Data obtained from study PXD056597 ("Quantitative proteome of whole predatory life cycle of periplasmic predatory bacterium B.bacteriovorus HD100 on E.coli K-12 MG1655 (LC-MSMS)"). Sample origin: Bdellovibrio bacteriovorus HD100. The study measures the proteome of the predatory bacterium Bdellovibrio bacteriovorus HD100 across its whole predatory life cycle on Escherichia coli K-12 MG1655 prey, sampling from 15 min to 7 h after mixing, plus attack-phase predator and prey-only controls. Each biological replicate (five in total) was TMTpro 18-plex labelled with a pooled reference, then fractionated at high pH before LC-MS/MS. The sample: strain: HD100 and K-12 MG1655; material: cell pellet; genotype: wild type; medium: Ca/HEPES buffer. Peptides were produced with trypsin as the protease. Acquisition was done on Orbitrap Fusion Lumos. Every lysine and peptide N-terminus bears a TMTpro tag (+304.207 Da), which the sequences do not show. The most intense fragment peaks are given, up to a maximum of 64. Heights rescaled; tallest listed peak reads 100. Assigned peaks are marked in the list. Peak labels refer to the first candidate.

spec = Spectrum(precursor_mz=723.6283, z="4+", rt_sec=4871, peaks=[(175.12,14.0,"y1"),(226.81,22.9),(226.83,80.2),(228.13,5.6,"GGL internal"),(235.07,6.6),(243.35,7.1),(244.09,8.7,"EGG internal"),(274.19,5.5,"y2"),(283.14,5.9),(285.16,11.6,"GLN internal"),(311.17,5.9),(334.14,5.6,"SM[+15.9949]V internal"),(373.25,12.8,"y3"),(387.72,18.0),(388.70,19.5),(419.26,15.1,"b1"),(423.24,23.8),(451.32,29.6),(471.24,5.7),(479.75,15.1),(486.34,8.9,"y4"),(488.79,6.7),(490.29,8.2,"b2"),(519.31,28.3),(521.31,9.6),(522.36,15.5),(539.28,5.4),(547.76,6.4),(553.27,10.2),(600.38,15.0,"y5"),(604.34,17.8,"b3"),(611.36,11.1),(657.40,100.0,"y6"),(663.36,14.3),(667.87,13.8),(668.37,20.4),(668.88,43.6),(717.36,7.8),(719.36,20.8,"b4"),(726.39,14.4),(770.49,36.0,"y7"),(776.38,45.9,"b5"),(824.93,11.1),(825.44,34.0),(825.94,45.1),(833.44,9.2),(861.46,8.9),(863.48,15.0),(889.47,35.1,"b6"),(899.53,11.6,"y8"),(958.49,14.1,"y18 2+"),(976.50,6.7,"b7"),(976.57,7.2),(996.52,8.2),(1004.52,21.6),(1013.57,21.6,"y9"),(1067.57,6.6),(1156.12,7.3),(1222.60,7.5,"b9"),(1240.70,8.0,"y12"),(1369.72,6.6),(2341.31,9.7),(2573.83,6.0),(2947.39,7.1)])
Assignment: NANDGISM[+15.9949]VQTAEGGLNEIGNIVVR
P(correct): 99%
Competing matches: nothing close
Mods: oxidation on M8
Calculated mass: 2890.4779 Da
Share of listed intensity explained: 40%
Cleavages seen: 18 of 24
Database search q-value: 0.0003
Neutral mass: 2890.484 Da